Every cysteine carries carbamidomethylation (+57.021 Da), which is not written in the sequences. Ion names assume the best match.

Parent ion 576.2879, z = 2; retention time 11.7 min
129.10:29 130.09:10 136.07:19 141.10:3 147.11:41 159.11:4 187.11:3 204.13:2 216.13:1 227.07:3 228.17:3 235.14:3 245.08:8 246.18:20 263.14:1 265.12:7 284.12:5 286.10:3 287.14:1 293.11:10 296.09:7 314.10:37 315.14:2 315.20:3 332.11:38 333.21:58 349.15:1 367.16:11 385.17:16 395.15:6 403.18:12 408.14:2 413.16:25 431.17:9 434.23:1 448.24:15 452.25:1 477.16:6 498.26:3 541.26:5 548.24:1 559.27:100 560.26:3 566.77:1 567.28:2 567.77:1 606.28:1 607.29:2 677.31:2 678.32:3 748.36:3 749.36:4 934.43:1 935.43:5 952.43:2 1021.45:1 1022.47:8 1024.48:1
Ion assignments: 147.11 y1+ +K | 204.13 y2+ +G | 452.25 y4+ +TF | 567.28 y5+ +D | 952.43 y10+ | 129.10 y1-H2O+ | 130.09 y1-NH3+ | 187.11 y2-NH3+ | 434.23 y4-H2O+ | 748.36 y8-H2O+ | 749.36 y8-NH3+ | 934.43 y10-H2O+ | 567.77 p-NH3++
Best match: KAGEGAADTFGK
Estimated probability: 90%
Competing matches: none in contention
Elemental formula: C49H78N14O18; Calculated monoisotopic mass: 1150.5619 Da; Precursor mass error: -0.5 ppm; Backbone bonds with an ion: 5 of 11; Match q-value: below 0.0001; From protein: Hyaluronan/mRNA-binding protein domain-containing protein (vig-1, H2KYR1); Taxon: Caenorhabditis elegans; Precursor neutral mass: 1150.561 Da; Order not fixed by the main ion series: K1-A2, G3-A7, T9-F10

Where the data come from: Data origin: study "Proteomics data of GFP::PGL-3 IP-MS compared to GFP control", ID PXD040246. The sample was obtained from Caenorhabditis elegans. The peptides come from proteins digested with trypsin. The mass spectrometer used was Orbitrap Exploris 480, with HCD as the fragmentation method.